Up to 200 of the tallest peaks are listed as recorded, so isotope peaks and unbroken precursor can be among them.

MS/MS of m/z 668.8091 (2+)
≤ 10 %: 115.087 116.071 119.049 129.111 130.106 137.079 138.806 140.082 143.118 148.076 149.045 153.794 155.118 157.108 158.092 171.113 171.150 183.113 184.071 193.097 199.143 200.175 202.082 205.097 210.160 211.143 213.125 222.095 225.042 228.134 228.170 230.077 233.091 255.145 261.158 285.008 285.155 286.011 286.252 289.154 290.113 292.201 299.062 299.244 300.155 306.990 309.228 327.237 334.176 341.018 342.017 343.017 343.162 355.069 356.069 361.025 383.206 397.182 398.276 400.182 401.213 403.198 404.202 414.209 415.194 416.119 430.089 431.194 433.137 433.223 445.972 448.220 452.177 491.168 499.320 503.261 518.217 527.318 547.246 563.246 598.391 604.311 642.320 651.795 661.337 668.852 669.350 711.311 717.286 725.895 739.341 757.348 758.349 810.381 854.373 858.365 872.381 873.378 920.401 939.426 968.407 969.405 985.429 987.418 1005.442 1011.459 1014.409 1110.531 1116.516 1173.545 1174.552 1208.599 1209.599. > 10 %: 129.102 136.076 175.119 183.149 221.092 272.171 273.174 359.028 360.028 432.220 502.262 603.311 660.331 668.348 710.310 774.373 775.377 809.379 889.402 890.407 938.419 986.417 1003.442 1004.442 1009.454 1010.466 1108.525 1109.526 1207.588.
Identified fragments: 175.119 y1, 272.171 y2, 401.213 y3, 502.262 y4, 603.311 y5, 660.331 y6, 774.373 y7, 889.402 y8, 1003.442 y9, 1116.516 y10, 1173.545 y11, 221.092 b2, 334.176 b3, 448.220 b4, 563.246 b5, 157.108 y1-18, 158.092 y1-17, 255.145 y2-17, 383.206 y3-18, 642.320 y6-18, 757.348 y7-17, 872.381 y8-17, 985.429 y9-18, 986.417 y9-17, 431.194 b4-17, 717.286 b7-17, 193.097 a2, 143.118 int GI-28, 171.113 int GI, 202.082 int ND-28, 228.134 int IN, 230.077 int ND, 285.155 int GIN, 343.162 int IND, 400.182 int GIND, 136.076 immonium Y, 137.079 immonium Y isotope, 222.095 b2 isotope, 273.174 y2 isotope, 503.261 y4 isotope, 604.311 y5 isotope, 661.337 y6 isotope, 758.349 y7-17 isotope, 775.377 y7 isotope, 873.378 y8-17 isotope, 890.407 y8 isotope, 987.418 y9-17 isotope, 1004.442 y9 isotope, 1005.442 y9 2nd isotope, 1174.552 y11 isotope
Candidate peptides:
#1 YGINDNGTTEPR	99%
PTMs: none
Monoisotopic mass: 1335.6055 Da
Protein match: DNA-directed RNA polymerase III subunit RPC1 (POLR3A, O14802)
Residues: 987-998
Protein's organism: Homo sapiens
Order not fixed by the main ion series: none

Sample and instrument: Sampled organism(s): Homo sapiens. Digested with trypsin. The method of fragmentation was HCD.